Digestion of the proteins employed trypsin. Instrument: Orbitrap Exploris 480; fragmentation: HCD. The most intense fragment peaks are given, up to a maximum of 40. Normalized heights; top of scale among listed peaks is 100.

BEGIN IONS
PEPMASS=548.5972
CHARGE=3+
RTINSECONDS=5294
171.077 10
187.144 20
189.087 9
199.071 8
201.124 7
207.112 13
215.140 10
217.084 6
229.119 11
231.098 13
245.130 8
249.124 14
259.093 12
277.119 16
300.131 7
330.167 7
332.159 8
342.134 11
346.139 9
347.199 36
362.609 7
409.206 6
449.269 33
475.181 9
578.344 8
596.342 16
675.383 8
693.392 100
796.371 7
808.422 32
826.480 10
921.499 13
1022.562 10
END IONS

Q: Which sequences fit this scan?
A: ESFEETLDPFSSKK - 0.99

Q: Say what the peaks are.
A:
int(TL-28)	187.144
a2	189.087
b2-18	199.071
int(LD-28)	201.124
int(TL)	215.140
b2	217.084
int(LD)	229.119
int(ET)	231.098
int(PF)	245.130
int(FE-28)	249.124
int(EE)	259.093
int(FE)	277.119
int(TLD)	330.167
int(PFS)	332.159
b3-18	346.139
y6^2	347.199
y4	449.269
b4-18	475.181
y5	596.342
y6-18	675.383
y6	693.392
y7	808.422
y8	921.499
y9	1022.562

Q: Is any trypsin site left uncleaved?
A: Yes; the enzyme missed 1, after K13.

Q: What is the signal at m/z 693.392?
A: m/z: 693.392 | Ion: y6 | Description: the last 6 residues (PFSSKK), charge 1+